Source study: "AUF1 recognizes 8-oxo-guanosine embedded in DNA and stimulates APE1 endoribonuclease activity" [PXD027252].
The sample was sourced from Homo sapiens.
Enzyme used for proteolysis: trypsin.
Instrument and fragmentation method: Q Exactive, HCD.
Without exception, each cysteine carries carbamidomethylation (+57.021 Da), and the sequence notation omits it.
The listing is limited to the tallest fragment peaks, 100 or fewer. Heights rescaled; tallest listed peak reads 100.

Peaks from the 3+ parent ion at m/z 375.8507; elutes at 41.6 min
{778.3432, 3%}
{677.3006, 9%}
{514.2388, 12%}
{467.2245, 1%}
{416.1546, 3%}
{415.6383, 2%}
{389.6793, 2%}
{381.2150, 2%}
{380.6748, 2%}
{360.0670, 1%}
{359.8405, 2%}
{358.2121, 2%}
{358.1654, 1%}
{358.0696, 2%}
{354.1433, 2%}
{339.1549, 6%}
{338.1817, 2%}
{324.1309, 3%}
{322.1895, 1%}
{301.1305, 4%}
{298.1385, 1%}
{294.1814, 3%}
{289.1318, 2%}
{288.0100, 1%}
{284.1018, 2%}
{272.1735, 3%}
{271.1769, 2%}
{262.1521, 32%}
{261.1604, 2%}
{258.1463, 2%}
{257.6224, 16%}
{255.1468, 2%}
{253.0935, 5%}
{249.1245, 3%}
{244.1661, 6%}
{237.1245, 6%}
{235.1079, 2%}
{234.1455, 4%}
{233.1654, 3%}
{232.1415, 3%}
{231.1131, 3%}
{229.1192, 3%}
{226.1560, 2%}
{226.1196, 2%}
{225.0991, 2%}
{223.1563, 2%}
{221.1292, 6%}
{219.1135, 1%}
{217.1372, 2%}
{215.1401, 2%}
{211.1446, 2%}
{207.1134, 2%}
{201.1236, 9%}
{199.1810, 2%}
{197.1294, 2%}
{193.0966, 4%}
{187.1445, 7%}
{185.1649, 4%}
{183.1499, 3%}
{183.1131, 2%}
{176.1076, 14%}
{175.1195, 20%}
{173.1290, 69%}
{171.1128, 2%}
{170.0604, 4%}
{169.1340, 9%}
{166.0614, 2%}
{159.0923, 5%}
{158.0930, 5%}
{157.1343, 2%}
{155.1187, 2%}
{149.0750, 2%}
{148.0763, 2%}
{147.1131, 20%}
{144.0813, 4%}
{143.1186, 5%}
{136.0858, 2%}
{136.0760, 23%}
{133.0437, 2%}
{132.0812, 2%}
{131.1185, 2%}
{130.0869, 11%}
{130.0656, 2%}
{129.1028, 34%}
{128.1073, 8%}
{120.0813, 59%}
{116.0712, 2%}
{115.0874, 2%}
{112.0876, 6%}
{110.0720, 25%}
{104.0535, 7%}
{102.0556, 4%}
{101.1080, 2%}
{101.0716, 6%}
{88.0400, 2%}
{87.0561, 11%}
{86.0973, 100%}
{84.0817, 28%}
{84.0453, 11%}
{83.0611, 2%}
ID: SLFTYHDSR (0.99)
Modified residues: none | Formula: C50H72N14O16 | Monoisotopic mass: 1124.5251 Da | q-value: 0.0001 | From protein: Septin-10 (SEPTIN10, Q9P0V9) | Organism: Homo sapiens | Order not shown by the fragments: S1-L2, H6-D7
Ions assigned: 86.10: immonium L/I, 88.04: immonium D, 110.07: immonium H, 112.09: immonium R-NH3, 120.08: immonium F, 136.08: immonium Y, 158.09: y1-NH3, 173.13: a2, 175.12: y1, 183.11: b2-H2O, 201.12: b2, 221.13: int. FT-CO, 225.10: int. HD-CO, 231.11: int. FT-H2O, 233.17: int. LF-CO, 249.12: int. FT, 253.09: int. HD, 257.62: y4^2, 261.16: int. LF, 262.15: y2, 301.13: int. YH, 339.15: y5^2, 380.67: y6-H2O^2, 389.68: y6^2, 416.15: int. YHD, 514.24: y4, 677.30: y5, 778.34: y6